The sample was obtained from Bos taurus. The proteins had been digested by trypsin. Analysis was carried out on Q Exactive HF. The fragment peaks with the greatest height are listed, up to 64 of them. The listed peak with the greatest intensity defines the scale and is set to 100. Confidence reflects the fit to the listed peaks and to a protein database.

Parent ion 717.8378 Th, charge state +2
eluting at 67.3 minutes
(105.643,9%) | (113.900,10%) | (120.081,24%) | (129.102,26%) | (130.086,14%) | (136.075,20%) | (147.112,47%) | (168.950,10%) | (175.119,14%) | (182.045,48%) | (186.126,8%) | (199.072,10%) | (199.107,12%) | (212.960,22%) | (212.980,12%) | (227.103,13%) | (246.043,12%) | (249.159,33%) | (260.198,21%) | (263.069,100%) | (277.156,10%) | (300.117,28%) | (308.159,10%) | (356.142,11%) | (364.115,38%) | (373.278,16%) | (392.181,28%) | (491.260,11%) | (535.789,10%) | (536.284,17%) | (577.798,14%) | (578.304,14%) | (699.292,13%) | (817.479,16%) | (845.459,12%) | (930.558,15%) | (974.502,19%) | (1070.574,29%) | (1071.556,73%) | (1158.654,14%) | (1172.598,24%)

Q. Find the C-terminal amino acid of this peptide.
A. Lysine, written K.

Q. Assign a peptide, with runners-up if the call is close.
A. DM(+15.99)TPEQ(+0.98)LDDILK 95%

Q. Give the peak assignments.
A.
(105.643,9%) [n/a] | (113.900,10%) [n/a] | (120.081,24%) [n/a] | (129.102,26%) [y1-H2O] | (130.086,14%) [y1-NH3] | (136.075,20%) [n/a] | (147.112,47%) [y1] | (168.950,10%) [n/a] | (175.119,14%) [n/a] | (182.045,48%) [n/a] | (186.126,8%) [n/a] | (199.072,10%) [b2-CH4SO] | (199.107,12%) [int(TP)] | (212.960,22%) [n/a] | (212.980,12%) [n/a] | (227.103,13%) [int(PE)] | (246.043,12%) [n/a] | (249.159,33%) [n/a] | (260.198,21%) [y2] | (263.069,100%) [b2] | (277.156,10%) [n/a] | (300.117,28%) [b3-CH4SO] | (308.159,10%) [n/a] | (356.142,11%) [int(PEQ(+0.98))] | (364.115,38%) [b3] | (373.278,16%) [y3] | (392.181,28%) [n/a] | (491.260,11%) [n/a] | (535.789,10%) [n/a] | (536.284,17%) [y9^2+] | (577.798,14%) [y10-H2O^2+] | (578.304,14%) [y10-H2O^2+ isotope] | (699.292,13%) [n/a] | (817.479,16%) [n/a] | (845.459,12%) [y7] | (930.558,15%) [n/a] | (974.502,19%) [y8] | (1070.574,29%) [n/a] | (1071.556,73%) [y9] | (1158.654,14%) [n/a] | (1172.598,24%) [y10]